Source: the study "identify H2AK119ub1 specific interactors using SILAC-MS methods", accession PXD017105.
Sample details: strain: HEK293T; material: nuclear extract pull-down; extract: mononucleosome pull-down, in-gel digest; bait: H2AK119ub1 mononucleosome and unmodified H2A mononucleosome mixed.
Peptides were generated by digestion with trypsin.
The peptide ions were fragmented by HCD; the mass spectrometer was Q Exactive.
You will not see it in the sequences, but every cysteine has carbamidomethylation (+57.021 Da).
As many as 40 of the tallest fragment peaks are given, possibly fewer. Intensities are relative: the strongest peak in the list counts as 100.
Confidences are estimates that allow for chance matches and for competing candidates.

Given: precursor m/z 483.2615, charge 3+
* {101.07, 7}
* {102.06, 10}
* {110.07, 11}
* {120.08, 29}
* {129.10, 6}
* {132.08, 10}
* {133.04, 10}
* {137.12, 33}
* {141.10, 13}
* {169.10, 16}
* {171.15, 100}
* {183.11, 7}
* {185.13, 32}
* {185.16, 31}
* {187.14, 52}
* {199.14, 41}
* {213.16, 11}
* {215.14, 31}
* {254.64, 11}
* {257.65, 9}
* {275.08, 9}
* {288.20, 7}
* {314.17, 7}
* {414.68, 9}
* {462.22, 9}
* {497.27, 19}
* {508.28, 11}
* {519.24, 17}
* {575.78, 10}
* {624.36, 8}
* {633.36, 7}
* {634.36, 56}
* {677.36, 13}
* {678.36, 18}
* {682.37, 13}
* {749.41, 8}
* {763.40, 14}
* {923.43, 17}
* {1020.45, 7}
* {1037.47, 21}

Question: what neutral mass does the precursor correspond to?
First m/z − 1.00728, then × 3: 1446.763 Da.

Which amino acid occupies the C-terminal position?
It is arginine (R).

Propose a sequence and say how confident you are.
VVVLNCEPSK[Label:13C(6)15N(2)]ER[Label:13C(6)15N(4)]
Confidence: 99%

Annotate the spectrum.
  185.13 y1
  314.17 y2
  634.36 y5
  763.40 y6
  923.43 y7
  462.22 y7²⁺
  1037.47 y8
  519.24 y8²⁺
  575.78 y9²⁺
  199.14 b2
  1020.45 y8-NH3
  171.15 a2
  185.16 internal VL-CO
  213.16 internal VL
  275.08 internal NC
  102.06 Imm-E
  133.04 Imm-C(cam)